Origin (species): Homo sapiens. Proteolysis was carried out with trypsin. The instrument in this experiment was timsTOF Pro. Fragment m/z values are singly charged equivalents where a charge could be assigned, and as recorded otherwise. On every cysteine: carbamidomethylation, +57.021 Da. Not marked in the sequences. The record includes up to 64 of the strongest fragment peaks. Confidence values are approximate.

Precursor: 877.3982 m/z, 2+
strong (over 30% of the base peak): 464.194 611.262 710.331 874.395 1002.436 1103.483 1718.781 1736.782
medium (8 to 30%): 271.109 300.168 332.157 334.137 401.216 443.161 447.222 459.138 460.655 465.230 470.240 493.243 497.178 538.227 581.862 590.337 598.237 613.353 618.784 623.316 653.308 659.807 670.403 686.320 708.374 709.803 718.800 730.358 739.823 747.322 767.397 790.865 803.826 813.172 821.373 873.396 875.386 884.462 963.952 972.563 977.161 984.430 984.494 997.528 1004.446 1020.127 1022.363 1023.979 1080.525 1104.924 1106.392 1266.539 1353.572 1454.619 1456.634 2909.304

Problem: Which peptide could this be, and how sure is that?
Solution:
1) IWTSYTEYVFCRE	very strong

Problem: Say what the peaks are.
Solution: 464.194 y3, 611.262 y4, 710.331 y5, 873.396 y6, 1002.436 y7, 1103.483 y8, 1266.539 y9, 1353.572 y10, 1454.619 y11, 300.168 b2, 401.216 b3, 984.430 y7-H2O, 718.800 y11-H2O^2+, 470.240 b4-H2O, 538.227 int(WTSY)

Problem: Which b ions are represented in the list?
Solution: b2 and b3.